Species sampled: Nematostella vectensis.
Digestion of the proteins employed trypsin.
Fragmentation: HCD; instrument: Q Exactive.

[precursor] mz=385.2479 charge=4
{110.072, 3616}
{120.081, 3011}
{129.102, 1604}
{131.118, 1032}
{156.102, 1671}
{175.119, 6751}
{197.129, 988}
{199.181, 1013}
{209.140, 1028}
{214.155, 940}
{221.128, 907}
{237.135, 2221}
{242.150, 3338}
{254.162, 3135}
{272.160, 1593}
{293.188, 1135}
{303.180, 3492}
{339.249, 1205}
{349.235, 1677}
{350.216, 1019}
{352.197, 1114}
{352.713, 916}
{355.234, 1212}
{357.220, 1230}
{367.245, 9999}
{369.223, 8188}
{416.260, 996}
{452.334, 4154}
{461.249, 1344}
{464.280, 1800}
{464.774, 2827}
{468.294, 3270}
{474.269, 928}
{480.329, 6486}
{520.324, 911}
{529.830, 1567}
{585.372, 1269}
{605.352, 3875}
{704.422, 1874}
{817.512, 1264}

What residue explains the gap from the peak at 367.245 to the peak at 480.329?
The gap amounts to 113.084; the matching residue is leucine or isoleucine (L/I) at residue mass 113.084.

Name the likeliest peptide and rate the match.
RPLILQLVHVPPR (confidence 99%)

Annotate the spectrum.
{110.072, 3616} [imm. H]
{120.081, 3011} [?]
{129.102, 1604} [?]
{131.118, 1032} [?]
{156.102, 1671} [?]
{175.119, 6751} [y1+]
{197.129, 988} [int(VP)]
{199.181, 1013} [?]
{209.140, 1028} [?]
{214.155, 940} [int(LQ-CO)]
{221.128, 907} [?]
{237.135, 2221} [b2-NH3+]
{242.150, 3338} [int(LQ)]
{254.162, 3135} [b2+]
{272.160, 1593} [?]
{293.188, 1135} [?]
{303.180, 3492} [y5++]
{339.249, 1205} [a3+]
{349.235, 1677} [b3-H2O+]
{350.216, 1019} [b3-NH3+]
{352.197, 1114} [y3-NH3+]
{352.713, 916} [y6++]
{355.234, 1212} [int(ILQ)]
{357.220, 1230} [?]
{367.245, 9999} [b3+]
{369.223, 8188} [y3+]
{416.260, 996} [?]
{452.334, 4154} [a4+]
{461.249, 1344} [?]
{464.280, 1800} [?]
{464.774, 2827} [y8-NH3++]
{468.294, 3270} [y4+]
{474.269, 928} [?]
{480.329, 6486} [b4+]
{520.324, 911} [?]
{529.830, 1567} [y9++]
{585.372, 1269} [b10++]
{605.352, 3875} [y5+]
{704.422, 1874} [y6+]
{817.512, 1264} [y7+]

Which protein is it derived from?
dynamin GTPase (NEMVEDRAFT_v1g191557, A7SN34), residues 61 to 73.

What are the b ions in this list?
b2, b3, b4 and b10.